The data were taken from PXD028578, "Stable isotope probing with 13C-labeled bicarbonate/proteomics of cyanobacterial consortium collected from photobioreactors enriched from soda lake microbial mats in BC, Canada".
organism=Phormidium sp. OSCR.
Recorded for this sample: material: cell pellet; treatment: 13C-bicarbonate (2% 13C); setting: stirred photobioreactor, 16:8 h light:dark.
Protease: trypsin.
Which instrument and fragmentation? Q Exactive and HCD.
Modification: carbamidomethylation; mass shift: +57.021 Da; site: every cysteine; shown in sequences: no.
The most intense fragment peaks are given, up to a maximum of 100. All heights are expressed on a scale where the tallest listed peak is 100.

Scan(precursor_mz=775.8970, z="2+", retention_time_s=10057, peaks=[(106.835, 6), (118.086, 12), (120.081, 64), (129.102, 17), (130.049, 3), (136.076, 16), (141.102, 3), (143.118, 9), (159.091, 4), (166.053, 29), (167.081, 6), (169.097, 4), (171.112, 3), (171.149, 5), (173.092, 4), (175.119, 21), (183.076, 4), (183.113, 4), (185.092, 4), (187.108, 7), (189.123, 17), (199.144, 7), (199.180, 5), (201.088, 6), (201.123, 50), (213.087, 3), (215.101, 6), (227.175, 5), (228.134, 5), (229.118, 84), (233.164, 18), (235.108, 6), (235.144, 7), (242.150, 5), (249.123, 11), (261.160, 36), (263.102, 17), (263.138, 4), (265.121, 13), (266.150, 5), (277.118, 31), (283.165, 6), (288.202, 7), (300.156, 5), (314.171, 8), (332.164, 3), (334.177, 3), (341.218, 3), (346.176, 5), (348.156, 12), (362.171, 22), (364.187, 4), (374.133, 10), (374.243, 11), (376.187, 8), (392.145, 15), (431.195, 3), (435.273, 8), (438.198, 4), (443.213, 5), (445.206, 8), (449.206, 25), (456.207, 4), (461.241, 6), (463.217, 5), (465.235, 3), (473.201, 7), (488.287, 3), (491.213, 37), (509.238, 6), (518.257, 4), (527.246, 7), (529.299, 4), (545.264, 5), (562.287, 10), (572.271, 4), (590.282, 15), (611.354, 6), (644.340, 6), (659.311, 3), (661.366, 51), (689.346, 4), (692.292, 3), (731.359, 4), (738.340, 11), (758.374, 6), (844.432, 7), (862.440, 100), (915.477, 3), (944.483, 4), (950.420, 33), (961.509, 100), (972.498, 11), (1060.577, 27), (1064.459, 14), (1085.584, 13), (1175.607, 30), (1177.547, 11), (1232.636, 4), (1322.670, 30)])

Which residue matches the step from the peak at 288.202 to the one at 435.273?
Spacing 147.071 -> phenylalanine (F), residue mass 147.068.

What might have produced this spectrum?
VEFDVVSNPEFLR
P(correct): 99%

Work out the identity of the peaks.
y(7) 862.440
y(8) 961.509
b(2) 229.118
imm(F) 120.081
y(5) 661.366
a(2) 201.123
b(4) 491.213
internal-FL 261.160
internal-EF 277.118
y(11) 1322.670
y(10) 1175.607
y(9) 1060.577
internal-FDV 362.171
y(1) 175.119
internal-FL-CO 233.164
internal-FD 263.102
internal-EFD 392.145
b(5) 590.282
internal-EF-CO 249.123
internal-EFD-H2O 374.133
a(5) 562.287
y(3) 435.273
b(3) 376.187
internal-DVV 314.171
y(2) 288.202
b(4)-H2O 473.201
internal-VV 199.144
internal-VS 187.108
y(7)-H2O 844.432
internal-FDVV 461.241
internal-DV 215.101
y(5)-NH3 644.340
internal-FD-CO 235.108
b(7)-H2O 758.374
a(4) 463.217
internal-VV-CO 171.149
b(5)-H2O 572.271
y(8)-NH3 944.483
b(6) 689.346
internal-VS-H2O 169.097

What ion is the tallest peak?
The signal at m/z 862.440 is annotated y(7): the last 7 residues (SNPEFLR), charge 1+.

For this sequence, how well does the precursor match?
Compared with the calculated m/z (775.8961), the error amounts to +1.2 ppm.

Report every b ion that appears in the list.
b2, b3, b4, b5 and b6.